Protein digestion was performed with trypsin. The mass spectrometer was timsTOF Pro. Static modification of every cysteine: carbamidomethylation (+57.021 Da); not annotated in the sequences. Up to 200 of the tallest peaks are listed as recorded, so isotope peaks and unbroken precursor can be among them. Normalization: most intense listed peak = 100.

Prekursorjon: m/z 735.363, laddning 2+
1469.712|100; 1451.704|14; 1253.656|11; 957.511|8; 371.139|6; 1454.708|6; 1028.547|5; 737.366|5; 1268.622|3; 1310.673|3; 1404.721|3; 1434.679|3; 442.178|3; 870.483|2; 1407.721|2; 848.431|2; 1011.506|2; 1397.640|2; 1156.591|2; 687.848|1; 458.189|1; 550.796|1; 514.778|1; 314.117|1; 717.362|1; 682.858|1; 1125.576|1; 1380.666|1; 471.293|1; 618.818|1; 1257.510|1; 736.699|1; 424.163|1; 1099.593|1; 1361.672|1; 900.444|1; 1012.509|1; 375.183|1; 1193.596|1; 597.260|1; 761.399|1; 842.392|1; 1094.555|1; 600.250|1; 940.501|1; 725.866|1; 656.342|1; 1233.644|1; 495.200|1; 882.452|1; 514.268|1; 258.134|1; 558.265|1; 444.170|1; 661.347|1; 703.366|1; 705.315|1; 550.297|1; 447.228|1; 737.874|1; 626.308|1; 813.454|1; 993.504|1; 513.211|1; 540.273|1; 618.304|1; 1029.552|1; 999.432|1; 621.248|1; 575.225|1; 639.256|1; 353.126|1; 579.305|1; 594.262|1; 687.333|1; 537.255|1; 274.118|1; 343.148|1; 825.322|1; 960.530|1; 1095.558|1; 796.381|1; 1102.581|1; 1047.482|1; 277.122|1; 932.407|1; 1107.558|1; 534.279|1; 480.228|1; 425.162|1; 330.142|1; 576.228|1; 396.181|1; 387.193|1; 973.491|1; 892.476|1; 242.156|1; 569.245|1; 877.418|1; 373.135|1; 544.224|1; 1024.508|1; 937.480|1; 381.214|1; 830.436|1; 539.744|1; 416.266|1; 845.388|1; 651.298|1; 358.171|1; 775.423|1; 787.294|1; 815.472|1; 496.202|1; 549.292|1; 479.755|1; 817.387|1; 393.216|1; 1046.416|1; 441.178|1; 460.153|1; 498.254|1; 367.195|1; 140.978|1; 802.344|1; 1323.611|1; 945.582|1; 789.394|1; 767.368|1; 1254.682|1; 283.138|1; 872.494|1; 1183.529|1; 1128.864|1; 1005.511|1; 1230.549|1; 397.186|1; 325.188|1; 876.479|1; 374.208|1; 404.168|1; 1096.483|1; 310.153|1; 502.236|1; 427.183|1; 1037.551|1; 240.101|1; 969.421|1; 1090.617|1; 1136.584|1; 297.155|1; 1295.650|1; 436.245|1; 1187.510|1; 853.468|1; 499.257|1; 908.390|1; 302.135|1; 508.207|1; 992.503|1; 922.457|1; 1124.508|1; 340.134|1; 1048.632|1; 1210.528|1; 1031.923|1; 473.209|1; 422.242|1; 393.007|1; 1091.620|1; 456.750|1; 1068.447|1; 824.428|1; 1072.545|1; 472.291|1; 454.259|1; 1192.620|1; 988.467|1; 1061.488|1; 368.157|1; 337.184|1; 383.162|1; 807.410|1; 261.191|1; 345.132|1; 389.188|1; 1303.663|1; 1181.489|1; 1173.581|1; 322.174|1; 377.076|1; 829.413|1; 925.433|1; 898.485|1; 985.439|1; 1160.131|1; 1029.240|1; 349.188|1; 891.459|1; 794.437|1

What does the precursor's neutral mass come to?
Neutral mass = 2 × (m/z − 1.00728) = 1468.711 Da.

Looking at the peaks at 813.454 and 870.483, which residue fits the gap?
Subtraction gives 57.029, which matches the residue mass of glycine (G) (57.021).

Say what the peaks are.
* 471.293 = y4
* 813.454 = y7
* 870.483 = y8
* 957.511 = y9
* 1028.547 = y10
* 514.778 = y10 2+
* 1099.593 = y11
* 550.297 = y11 2+
* 1156.591 = y12
* 1253.656 = y13
* 1310.673 = y14
* 314.117 = b3
* 371.139 = b4
* 442.178 = b5
* 513.211 = b6
* 600.250 = b7
* 999.432 = b11
* 1096.483 = b12
* 1210.528 = b13
* 1323.611 = b14
* 454.259 = y4-NH3
* 1011.506 = y10-NH3
* 618.818 = y13-NH3 2+
* 353.126 = b4-H2O
* 424.163 = b5-H2O
* 495.200 = b6-H2O
* 639.256 = b8-H2O
* 825.322 = b10-H2O
* 539.744 = b12-H2O 2+
* 597.260 = b13-NH3 2+
* 1469.712 = prec
* 283.138 = internal GPGA
* 297.155 = internal PGAA
* 325.188 = internal PNL
* 425.162 = b5-H2O M+1
* 496.202 = b6-H2O M+1
* 1012.509 = y10-NH3 M+1
* 1029.552 = y10 M+1

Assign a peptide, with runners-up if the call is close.
(fo)-MGPGAASGGERPNLK - 90%

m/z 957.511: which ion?
The peak at m/z 957.511 comes from y9, that is, the last 9 residues (SGGERPNLK), charge 1+.

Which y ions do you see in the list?
y4, y7, y8, y9, y10, y11, y12, y13 and y14.